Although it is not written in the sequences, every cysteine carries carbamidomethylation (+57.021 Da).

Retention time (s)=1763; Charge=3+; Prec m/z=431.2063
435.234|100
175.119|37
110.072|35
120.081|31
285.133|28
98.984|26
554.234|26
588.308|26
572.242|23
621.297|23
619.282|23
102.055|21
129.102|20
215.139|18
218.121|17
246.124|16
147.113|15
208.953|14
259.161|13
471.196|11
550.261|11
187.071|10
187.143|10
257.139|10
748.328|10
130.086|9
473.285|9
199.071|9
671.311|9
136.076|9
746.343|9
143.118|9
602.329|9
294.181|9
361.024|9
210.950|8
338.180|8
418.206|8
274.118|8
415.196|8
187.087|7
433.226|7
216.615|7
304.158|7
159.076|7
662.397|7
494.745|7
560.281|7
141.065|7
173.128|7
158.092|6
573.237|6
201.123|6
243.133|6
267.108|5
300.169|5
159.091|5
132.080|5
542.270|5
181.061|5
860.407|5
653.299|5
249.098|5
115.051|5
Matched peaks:
435.234 y3
175.119 y1
110.072 imm(H)
120.081 imm(F)
285.133 b2
554.234 b5-H2O
572.242 b5
621.297 y5
102.055 imm(E)
218.121 y3++
471.196 b4
550.261 y4
187.071 int GE
257.139 a2
671.311 b6
136.076 imm(Y)
338.180 y2
418.206 y3-NH3
159.076 int GE-CO
173.128 int TV-CO
158.092 y1-NH3
201.123 int TV
653.299 b6-H2O
Top candidate: HFGETVADPYR, 99%
Molecular formula: C58H82N16O18
Theoretical neutral mass: 1290.5993 Da
Precursor error: -1.7 ppm
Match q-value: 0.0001
Protein match: Prolyl endopeptidase (TGGT1_286120, S7W343)
Order not fixed by the main ion series: H1-F2, G3-E4

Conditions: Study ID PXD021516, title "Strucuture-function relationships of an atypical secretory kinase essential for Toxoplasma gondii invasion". The sample was taken from Toxoplasma gondii GT1. Proteolytic enzyme: trypsin. Acquisition instrument: Q Exactive Plus.